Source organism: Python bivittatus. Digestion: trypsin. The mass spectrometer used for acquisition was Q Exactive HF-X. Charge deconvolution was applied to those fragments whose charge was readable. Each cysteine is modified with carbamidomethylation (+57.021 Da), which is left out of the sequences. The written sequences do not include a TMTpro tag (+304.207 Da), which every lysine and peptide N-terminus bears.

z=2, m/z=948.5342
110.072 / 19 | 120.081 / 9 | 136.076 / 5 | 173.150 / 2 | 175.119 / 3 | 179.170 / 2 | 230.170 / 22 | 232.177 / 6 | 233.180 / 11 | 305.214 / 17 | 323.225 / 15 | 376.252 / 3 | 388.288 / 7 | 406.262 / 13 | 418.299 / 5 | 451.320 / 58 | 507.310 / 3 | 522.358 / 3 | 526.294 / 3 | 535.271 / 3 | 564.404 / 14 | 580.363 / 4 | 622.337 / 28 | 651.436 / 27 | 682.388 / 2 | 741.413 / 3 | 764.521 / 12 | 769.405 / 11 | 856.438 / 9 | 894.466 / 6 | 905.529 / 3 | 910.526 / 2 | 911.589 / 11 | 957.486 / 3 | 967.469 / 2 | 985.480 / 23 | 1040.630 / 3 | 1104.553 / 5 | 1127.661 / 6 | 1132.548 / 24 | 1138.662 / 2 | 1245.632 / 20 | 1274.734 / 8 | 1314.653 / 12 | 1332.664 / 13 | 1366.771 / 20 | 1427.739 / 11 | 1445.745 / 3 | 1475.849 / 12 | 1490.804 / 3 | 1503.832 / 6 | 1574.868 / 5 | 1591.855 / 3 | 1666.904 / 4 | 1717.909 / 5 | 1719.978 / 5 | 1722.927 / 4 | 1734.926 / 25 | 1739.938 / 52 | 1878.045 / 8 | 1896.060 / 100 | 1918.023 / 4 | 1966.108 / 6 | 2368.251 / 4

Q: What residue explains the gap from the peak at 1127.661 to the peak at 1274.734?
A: Peak-to-peak difference 147.073; matches phenylalanine (F), residue mass 147.068.

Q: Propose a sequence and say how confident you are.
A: TTDFSEFLSIK [0.99]

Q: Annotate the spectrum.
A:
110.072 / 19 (unassigned) | 120.081 / 9 (imm. F) | 136.076 / 5 (unassigned) | 173.150 / 2 (unassigned) | 175.119 / 3 (unassigned) | 179.170 / 2 (unassigned) | 230.170 / 22 (unassigned) | 232.177 / 6 (unassigned) | 233.180 / 11 (unassigned) | 305.214 / 17 (whole tag) | 323.225 / 15 (unassigned) | 376.252 / 3 (unassigned) | 388.288 / 7 (unassigned) | 406.262 / 13 (b(1)) | 418.299 / 5 (unassigned) | 451.320 / 58 (y(1)) | 507.310 / 3 (b(2)) | 522.358 / 3 (unassigned) | 526.294 / 3 (unassigned) | 535.271 / 3 (unassigned) | 564.404 / 14 (y(2)) | 580.363 / 4 (unassigned) | 622.337 / 28 (b(3)) | 651.436 / 27 (y(3)) | 682.388 / 2 (unassigned) | 741.413 / 3 (a(4)) | 764.521 / 12 (y(4)) | 769.405 / 11 (b(4)) | 856.438 / 9 (b(5)) | 894.466 / 6 (unassigned) | 905.529 / 3 (unassigned) | 910.526 / 2 (unassigned) | 911.589 / 11 (y(5)) | 957.486 / 3 (a(6)) | 967.469 / 2 (b(6)-H2O) | 985.480 / 23 (b(6)) | 1040.630 / 3 (y(6)) | 1104.553 / 5 (a(7)) | 1127.661 / 6 (y(7)) | 1132.548 / 24 (b(7)) | 1138.662 / 2 (unassigned) | 1245.632 / 20 (b(8)) | 1274.734 / 8 (y(8)) | 1314.653 / 12 (b(9)-H2O) | 1332.664 / 13 (b(9)) | 1366.771 / 20 (unassigned) | 1427.739 / 11 (b(10)-H2O) | 1445.745 / 3 (b(10)) | 1475.849 / 12 (unassigned) | 1490.804 / 3 (y(10)) | 1503.832 / 6 (unassigned) | 1574.868 / 5 (unassigned) | 1591.855 / 3 (unassigned) | 1666.904 / 4 (unassigned) | 1717.909 / 5 (unassigned) | 1719.978 / 5 (unassigned) | 1722.927 / 4 (unassigned) | 1734.926 / 25 (unassigned) | 1739.938 / 52 (unassigned) | 1878.045 / 8 (unassigned) | 1896.060 / 100 (p) | 1918.023 / 4 (unassigned) | 1966.108 / 6 (unassigned) | 2368.251 / 4 (unassigned)

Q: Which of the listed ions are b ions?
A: b1, b2, b3, b4, b5, b6, b7, b8, b9 and b10.

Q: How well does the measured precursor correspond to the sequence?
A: theoretical_mz=948.5341; error=+0.1 ppm.

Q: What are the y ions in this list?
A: y1, y2, y3, y4, y5, y6, y7, y8 and y10.

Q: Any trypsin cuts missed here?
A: Zero missed sites.